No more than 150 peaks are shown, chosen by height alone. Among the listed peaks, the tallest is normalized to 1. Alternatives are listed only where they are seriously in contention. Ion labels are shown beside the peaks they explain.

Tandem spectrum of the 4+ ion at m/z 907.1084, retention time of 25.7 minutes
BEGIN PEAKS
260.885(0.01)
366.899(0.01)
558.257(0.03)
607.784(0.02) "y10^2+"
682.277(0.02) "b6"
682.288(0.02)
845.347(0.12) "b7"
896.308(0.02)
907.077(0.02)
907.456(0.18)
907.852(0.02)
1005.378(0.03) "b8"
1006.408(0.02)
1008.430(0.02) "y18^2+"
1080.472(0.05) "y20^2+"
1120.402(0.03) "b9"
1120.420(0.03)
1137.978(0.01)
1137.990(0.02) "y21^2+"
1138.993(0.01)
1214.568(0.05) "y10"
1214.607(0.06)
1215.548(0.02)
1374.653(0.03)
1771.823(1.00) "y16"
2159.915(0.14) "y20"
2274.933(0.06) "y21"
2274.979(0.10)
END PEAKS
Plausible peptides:
1) SHINDDYC[Carbamidomethyl]DC[Carbamidomethyl]ADGSDEPGTAAC[Carbamidomethyl]PQGQFHC[Carbamidomethyl]VNK, good, 90%
Modifications: carbamidomethylation on C8, carbamidomethylation on C10, carbamidomethylation on C22 and carbamidomethylation on C29; Matched intensity: 73%; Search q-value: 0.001; Observed mass: 3624.404 Da; Cleavage: one end was not made by the enzyme; Stretches of unproven order: S1-D6, C10-A11, G13-S14, D15-E16, P17-C22, P23-K32

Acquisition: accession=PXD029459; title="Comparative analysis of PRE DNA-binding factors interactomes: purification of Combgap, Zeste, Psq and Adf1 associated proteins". The sample originates from Drosophila melanogaster. Conditions of this sample: strain: S2 cells; material: nuclear extract; extract: immunoprecipitation eluate. The peptides result from digestion with trypsin. Instrument: Orbitrap Fusion Lumos.